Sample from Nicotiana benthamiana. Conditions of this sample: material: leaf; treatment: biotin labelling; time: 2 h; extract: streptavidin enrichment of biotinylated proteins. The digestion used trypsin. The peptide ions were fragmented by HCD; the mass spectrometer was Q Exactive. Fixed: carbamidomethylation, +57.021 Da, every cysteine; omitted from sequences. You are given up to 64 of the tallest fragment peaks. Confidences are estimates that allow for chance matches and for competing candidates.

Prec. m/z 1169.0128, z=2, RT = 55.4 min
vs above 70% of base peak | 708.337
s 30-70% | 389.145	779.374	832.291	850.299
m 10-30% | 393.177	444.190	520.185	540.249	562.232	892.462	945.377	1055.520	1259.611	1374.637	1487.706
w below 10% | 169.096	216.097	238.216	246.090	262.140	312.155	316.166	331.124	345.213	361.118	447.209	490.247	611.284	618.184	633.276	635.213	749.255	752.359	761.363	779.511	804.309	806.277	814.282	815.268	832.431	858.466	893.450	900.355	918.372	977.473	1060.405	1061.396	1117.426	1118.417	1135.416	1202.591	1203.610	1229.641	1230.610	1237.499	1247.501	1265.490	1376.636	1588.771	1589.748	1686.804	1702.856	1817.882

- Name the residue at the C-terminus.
  Lysine, K.

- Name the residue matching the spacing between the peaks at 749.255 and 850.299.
  The spacing of 101.044 matches threonine (T), whose residue mass is 101.048.

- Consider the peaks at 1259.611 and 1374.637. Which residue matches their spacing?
  The gap is 115.026, which matches aspartate (D), residue mass 115.027.

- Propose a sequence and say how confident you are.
  #1 (-17.03)-QYNMDNTLDGFYIAPAFMDK: 99%

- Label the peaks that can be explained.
  169.096 internal AP; 216.097 internal NT; 246.090 internal NM; 262.140 y2; 316.166 internal PAF; 331.124 internal DNT; 361.118 internal NMD; 389.145 b3; 393.177 y3; 447.209 internal PAFM; 520.185 b4; 540.249 y4; 562.232 internal PAFMD; 611.284 y5; 618.184 b5-NH3; 635.213 b5; 708.337 y6; 749.255 b6; 761.363 y7-H2O; 779.374 y7; 832.291 b7-H2O; 850.299 b7; 892.462 y8; 945.377 b8-H2O; 1055.520 y9; 1060.405 b9-H2O; 1061.396 b9-NH3; 1117.426 b10-H2O; 1118.417 b10-NH3; 1202.591 y10; 1259.611 y11; 1374.637 y12; 1588.771 y14

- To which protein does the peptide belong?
  Ribulose bisphosphate carboxylase/oxygenase activase, chloroplastic (LOC107798764, A0A1S4AKW3, Nicotiana tabacum), residues 125 to 144.

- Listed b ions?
  b3, b4, b5, b6 and b7.

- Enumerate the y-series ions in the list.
  y2, y3, y4, y5, y6, y7, y8, y9, y10, y11, y12 and y14.